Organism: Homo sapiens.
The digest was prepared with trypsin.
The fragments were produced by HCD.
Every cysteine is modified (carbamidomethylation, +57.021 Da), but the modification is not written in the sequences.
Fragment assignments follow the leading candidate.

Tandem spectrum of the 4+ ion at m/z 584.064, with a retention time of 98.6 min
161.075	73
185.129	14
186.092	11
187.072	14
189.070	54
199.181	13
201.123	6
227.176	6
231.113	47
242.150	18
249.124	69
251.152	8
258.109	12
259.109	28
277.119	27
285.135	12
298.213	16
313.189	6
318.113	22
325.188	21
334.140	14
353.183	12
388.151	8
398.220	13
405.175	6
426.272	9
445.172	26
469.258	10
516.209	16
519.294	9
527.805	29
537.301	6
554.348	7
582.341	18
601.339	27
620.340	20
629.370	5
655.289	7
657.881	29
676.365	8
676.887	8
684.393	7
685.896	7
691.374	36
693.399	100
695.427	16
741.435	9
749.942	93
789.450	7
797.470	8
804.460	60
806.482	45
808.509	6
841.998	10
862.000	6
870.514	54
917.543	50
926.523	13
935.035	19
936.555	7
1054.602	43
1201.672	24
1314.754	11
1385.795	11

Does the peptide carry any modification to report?
No, there is none to report.

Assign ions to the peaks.
161.075 [a_2], 185.129 [internal-AI], 187.072 [internal-EG], 189.070 [b_2], 199.181 [internal-II-CO], 227.176 [internal-II], 242.150 [internal-GAI], 249.124 [internal-EF-CO], 251.152 [internal-HL], 258.109 [internal-EGA], 259.109 [internal-EF-H2O], 277.119 [internal-EF], 285.135 [internal-FH], 298.213 [internal-AII], 318.113 [b_3], 334.140 [internal-FEG], 398.220 [internal-LFH], 405.175 [internal-FEGA], 469.258 [internal-ALFH], 519.294 [y_4], 527.805 [y_9 2+], 601.339 [y_10 2+], 620.340 [y_5], 657.881 [y_11 2+], 684.393 [y_12-H2O 2+], 691.374 [y_6], 693.399 [y_12 2+], 741.435 [y_13-NH3 2+], 749.942 [y_13 2+], 804.460 [y_7], 806.482 [y_14 2+], 841.998 [y_15 2+], 862.000 [y_16-NH3 2+], 870.514 [y_16 2+], 917.543 [y_8], 926.523 [y_17-NH3 2+], 935.035 [y_17 2+], 1054.602 [y_9], 1201.672 [y_10], 1314.754 [y_11], 1385.795 [y_12]

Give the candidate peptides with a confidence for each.
- GMEFEGAIIALFHLLATRTDK: secure, 99%

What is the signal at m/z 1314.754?
You are looking at y_11 at m/z 1314.754, which corresponds to the last 11 residues (LFHLLATRTDK), charge 1+.